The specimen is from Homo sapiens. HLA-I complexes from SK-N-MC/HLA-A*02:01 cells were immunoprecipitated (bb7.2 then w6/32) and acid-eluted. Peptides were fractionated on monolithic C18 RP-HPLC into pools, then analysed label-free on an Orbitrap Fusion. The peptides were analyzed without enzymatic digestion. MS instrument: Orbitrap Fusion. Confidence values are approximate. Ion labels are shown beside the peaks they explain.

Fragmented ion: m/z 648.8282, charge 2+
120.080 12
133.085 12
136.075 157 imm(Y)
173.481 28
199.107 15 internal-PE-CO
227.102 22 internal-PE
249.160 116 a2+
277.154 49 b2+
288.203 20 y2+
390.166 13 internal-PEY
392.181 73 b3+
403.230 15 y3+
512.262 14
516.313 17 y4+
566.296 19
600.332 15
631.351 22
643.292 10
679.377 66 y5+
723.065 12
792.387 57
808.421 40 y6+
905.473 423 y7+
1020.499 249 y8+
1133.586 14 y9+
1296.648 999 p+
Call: YLDPEYIDRI 0.99
Elemental formula: C60H89N13O19 | Monoisotopic mass: 1295.6398 Da | Backbone bonds with an ion: 8 of 9 | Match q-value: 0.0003 | Observed mass: 1295.642 Da | Stretches of unproven order: R9-I10